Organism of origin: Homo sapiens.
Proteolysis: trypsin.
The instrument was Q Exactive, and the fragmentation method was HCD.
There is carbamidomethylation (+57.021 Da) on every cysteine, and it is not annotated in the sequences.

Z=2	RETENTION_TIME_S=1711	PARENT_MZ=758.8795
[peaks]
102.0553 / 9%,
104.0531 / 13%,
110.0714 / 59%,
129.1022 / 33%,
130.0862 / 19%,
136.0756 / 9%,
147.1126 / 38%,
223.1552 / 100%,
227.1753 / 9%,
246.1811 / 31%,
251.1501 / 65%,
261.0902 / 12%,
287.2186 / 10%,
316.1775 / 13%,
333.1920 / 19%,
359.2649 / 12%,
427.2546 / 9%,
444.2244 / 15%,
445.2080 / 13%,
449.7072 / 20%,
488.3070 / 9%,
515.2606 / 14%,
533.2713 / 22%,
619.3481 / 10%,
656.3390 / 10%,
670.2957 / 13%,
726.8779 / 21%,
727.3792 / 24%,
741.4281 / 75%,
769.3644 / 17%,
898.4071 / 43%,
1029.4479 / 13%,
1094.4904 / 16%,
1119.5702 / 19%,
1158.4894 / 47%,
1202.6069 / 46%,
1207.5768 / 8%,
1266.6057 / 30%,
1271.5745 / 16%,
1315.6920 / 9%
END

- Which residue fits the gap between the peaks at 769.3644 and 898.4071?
  The difference is 129.0427, which corresponds to glutamate (E), residue mass 129.0426.

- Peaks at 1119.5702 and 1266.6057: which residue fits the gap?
  Taking the difference yields 147.0355, in agreement with methionine (M) with oxidation, residue mass 147.0354.

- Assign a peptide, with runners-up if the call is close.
  HIM[+15.9949]GSQVEMEIVK [high, 99%]

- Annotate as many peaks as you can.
  147.1126 y1 | 246.1811 y2 | 359.2649 y3 | 488.3070 y4 | 619.3481 y5 | 1119.5702 y10 | 1266.6057 y11 | 251.1501 b2 | 670.2957 b6 | 769.3644 b7 | 898.4071 b8 | 449.7072 b8^2 | 1029.4479 b9 | 1158.4894 b10 | 1271.5745 b11 | 129.1022 y1-H2O | 130.0862 y1-NH3 | 1202.6069 y11-CH4SO | 1315.6920 y12-CH4SO | 1094.4904 b10-CH4SO | 1207.5768 b11-CH4SO | 223.1552 a2 | 726.8779 p-CH4SO^2 | 261.0902 int(EM) | 102.0553 immonium E | 104.0531 immonium M | 110.0714 immonium H | 727.3792 p-CH4SO^2+i

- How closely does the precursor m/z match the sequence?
  theoretical_mz=758.8785; error=+1.3 ppm.

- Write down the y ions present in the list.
  y1, y2, y3, y4, y5, y10 and y11.